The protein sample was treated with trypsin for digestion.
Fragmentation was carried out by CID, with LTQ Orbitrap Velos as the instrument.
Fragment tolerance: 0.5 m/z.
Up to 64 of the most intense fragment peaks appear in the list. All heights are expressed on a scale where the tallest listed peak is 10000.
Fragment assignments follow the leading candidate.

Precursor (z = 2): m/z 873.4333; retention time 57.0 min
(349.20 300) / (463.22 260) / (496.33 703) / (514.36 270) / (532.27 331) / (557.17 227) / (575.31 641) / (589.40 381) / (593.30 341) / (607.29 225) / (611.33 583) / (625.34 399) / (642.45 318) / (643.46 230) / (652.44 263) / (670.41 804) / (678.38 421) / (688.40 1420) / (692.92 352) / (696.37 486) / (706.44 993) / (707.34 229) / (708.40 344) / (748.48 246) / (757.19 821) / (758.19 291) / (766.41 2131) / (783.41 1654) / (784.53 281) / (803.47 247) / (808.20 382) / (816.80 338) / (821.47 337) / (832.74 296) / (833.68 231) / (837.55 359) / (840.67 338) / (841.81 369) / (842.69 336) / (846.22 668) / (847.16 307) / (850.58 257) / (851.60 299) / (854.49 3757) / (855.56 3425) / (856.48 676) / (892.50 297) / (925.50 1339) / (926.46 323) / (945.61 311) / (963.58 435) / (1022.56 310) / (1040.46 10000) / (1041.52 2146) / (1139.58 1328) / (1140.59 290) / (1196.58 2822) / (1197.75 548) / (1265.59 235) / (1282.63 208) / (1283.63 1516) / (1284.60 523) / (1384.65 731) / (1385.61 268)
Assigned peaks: 349.20: y3, 496.33: y4, 532.27: b5-H2O, 589.40: b6-H2O, 625.34: y5, 642.45: y13 2+, 688.40: b7-H2O, 692.92: y14 2+, 696.37: y6, 706.44: b7, 707.34: b7 isotope, 766.41: y7-NH3 or y15 2+, 783.41: y7, 784.53: y7 isotope, 803.47: b8-H2O, 821.47: b8, 854.49: y8, 892.50: b9, 925.50: y9, 926.46: y9 isotope, 963.58: b10, 1040.46: y10, 1041.52: y10 isotope, 1139.58: y11, 1140.59: y11 isotope, 1196.58: y12, 1197.75: y12 isotope, 1265.59: y13-H2O, 1283.63: y13, 1284.60: y13 isotope, 1384.65: y14, 1385.61: y14 isotope
Top hit: ITFTSGVN[Deamidated]AASAEFTTK 0.99
Mods: deamidation on N8 | Formula: C77H120N18O28 | Explained intensity: 71% | Cleavages seen: 12 of 16 | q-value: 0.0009 | Neutral mass: 1744.852 Da | Residues whose order the peaks leave open: I1-F3, T15-K17